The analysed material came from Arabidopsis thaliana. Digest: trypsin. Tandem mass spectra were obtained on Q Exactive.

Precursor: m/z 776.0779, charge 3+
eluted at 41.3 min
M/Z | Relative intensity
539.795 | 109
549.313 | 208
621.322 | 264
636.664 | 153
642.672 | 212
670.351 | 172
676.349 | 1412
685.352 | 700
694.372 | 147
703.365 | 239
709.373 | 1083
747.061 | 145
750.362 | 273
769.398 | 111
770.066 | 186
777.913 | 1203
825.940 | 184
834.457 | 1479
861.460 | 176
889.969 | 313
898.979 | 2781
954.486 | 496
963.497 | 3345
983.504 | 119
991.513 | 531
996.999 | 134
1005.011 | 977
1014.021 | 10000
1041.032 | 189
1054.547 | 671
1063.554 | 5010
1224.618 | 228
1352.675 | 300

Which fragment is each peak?
539.80  y8²⁺
549.31  y4
621.32  y9²⁺
676.35  y10-H2O²⁺
685.35  y10²⁺
709.37  y16³⁺
769.40  y11-NH3²⁺
770.07  precursor-H2O³⁺
777.91  y11²⁺
825.94  y12-NH3²⁺
834.46  y12²⁺
889.97  y13-H2O²⁺
898.98  y13²⁺
954.49  b15-NH3²⁺
963.50  y14²⁺
1005.01  y15-H2O²⁺
1014.02  y15²⁺
1054.55  y16-H2O²⁺
1063.55  y16²⁺
1224.62  y9-NH3
1352.68  y10-NH3

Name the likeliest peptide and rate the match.
SLVTEELK[Carbamidomethyl]QYFRPEFLNR
Reliability: high
Runners-up: none